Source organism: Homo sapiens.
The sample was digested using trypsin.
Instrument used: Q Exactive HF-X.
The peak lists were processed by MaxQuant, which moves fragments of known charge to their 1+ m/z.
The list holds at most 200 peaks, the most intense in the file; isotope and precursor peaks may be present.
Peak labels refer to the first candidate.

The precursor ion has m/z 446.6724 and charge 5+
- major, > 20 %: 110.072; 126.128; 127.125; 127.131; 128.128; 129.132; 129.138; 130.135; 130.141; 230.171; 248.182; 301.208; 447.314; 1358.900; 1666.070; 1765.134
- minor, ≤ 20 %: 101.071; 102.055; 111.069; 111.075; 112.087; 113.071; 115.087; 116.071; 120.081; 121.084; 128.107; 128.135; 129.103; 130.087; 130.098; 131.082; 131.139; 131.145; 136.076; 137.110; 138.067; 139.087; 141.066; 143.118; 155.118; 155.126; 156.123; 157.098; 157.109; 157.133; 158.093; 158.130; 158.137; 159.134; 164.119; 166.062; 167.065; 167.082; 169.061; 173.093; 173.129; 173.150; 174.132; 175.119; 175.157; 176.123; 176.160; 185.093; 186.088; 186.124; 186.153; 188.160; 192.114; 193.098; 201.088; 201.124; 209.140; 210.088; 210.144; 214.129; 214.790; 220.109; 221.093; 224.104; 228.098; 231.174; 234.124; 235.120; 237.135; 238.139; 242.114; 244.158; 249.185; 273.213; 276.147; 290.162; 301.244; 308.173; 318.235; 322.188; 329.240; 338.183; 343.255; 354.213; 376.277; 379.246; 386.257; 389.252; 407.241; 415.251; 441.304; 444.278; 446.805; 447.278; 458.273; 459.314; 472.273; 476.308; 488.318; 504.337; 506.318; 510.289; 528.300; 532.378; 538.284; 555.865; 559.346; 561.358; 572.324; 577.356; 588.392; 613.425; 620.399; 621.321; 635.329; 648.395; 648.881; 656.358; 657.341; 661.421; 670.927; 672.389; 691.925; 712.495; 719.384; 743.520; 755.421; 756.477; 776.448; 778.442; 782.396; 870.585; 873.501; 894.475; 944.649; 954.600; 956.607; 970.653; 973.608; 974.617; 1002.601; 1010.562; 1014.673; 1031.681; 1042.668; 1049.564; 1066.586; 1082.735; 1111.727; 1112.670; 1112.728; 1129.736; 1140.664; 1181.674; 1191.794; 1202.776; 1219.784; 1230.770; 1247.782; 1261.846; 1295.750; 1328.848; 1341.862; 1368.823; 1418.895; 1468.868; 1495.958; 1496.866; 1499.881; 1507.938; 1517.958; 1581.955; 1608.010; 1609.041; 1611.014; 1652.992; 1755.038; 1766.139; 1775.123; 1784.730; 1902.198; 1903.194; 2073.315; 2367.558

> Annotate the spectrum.
102.055 imm. E
110.072 imm. H
111.075 imm. H isotope
112.087 imm. R-NH3
120.081 imm. F
121.084 imm. F isotope
126.128 reporter ion
127.125 reporter ion
127.131 reporter ion
128.128 reporter ion
128.135 reporter ion
129.132 reporter ion
129.138 reporter ion
130.135 reporter ion
130.141 reporter ion
131.139 reporter ion
131.145 reporter ion
157.109 y1-H2O
158.093 y1-NH3
175.119 y1
176.123 y1 isotope
230.171 whole tag
231.174 whole tag isotope
301.244 a1
329.240 b1
476.308 b2
532.378 y2
559.346 b3-H2O
577.356 b3
620.399 a4
648.395 b4
661.421 y3
776.448 y4
873.501 y5
1010.562 y6
1191.794 a7
1219.784 b7
1468.868 y8
1581.955 y9
1652.992 y10

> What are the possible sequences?
(tmt)-VFTAITK(tmt)HPDEK(tmt)R (prob. 0.99)